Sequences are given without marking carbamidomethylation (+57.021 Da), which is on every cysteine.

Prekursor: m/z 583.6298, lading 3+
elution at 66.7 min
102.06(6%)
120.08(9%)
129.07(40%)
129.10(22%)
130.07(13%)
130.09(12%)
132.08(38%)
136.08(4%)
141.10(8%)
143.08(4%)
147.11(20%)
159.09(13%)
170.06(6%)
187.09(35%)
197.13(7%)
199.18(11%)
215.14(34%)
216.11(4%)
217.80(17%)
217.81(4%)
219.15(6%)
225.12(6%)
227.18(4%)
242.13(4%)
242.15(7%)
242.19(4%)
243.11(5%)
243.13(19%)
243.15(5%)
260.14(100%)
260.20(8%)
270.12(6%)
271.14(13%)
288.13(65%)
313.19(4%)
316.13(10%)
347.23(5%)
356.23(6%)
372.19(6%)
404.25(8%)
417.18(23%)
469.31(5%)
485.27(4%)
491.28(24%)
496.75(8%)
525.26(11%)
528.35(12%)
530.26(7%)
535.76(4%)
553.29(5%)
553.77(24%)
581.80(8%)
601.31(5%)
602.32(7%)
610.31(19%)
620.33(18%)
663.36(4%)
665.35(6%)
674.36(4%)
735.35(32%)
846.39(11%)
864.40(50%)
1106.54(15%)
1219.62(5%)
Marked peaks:
ion	m/z
a2	260.14
b2	288.13
y8	864.40
int EI-CO	215.14
y7	735.35
y5	491.28
y9++	553.77
b3	417.18
y1-H2O	129.10
y1	147.11
y10++	610.31
int EI	243.13
y6	620.33
y9	1106.54
Imm-W	159.09
y1-NH3	130.09
int IL-CO	199.18
y8-H2O	846.39
int WE	316.13
y4	404.25
y2	260.20
b4	530.26
y6-H2O	602.32
Imm-E	102.06
b2-H2O	270.12
int EI-H2O	225.12
int K(gg)E	372.19
int LK(gg)	356.23
y10	1219.62
y10-H2O++	601.31
int ILK(gg)	469.31
y3	347.23
int IL	227.18
int LK(gg)E	485.27
y2-H2O	242.19
Interpretation: TWEILK(gg)EDESGSLK (99%)
Mods: a diglycine remnant of ubiquitin on K6; Chemical formula: C76H121N19O28; Calculated monoisotopic mass: 1747.8628 Da; Mass error: +2.7 ppm; Share of listed intensity explained: 68%; Bond coverage: 12 of 13; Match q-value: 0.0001; Observed mass: 1747.868 Da; Order not fixed by the main ion series: T1-W2

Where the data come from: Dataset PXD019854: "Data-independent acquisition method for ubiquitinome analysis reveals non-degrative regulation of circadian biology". organism=Homo sapiens. Sample conditions: strain: U2OS; material: cells; treatment: MG132 (proteasome inhibitor); dose: 10 µM; time: 4 h; medium: DMEM with 10% fetal bovine serum; extract: diGly (K-ε-GG) antibody enrichment; fraction: pool P1. Cleaved with trypsin. Spectra from Q Exactive, fragmentation method HCD.